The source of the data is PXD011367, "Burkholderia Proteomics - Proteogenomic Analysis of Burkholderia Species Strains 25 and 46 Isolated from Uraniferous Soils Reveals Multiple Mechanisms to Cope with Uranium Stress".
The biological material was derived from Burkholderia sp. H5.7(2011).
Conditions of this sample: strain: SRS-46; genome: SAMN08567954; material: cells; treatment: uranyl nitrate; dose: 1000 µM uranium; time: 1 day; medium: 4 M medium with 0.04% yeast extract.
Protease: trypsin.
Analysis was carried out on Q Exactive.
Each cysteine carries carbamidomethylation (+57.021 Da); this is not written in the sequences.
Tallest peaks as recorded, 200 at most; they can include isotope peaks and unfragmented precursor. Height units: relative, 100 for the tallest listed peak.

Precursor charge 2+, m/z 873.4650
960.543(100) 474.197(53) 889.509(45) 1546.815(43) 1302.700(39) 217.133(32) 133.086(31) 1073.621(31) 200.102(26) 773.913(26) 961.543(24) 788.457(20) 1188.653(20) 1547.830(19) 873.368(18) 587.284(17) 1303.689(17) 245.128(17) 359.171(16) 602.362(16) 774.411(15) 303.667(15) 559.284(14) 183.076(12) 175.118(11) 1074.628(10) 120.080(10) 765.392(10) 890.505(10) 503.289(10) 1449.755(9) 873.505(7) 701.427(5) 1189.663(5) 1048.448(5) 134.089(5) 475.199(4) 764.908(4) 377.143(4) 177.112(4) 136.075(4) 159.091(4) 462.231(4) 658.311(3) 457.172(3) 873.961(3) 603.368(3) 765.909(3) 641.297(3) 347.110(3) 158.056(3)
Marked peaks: 960.543 y9+, 474.197 PFND internal, 889.509 y8+, 1546.815 y14+, 1302.700 y12+, 217.133 PF-CO internal, 1073.621 y10+, 200.102 b2+, 773.913 y14++, 961.543 y9+ iso1, 1188.653 y11+, 1547.830 y14+ iso1, 587.284 PFNDI internal, 245.128 PF internal, 359.171 PFN internal, 602.362 y5+, 774.411 y14++ iso1, 183.076 b2-NH3+, 175.118 y1+, 1074.628 y10+ iso1, 120.080 imm. F, 765.392 y14-NH3++, 890.505 y8+ iso1, 503.289 y4+, 1449.755 y13+, 701.427 y6+, 1189.663 y11+ iso1, 475.199 PFND internal iso1, 764.908 y14-H2O++, 377.143 FND internal, 603.368 y5+ iso1
Top candidate: AQPFNDIASTVVNTLR
Match confidence: secure
Monoisotopic mass: 1744.9108 Da | Matched intensity: 79% | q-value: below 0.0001 | Neutral mass: 1744.915 Da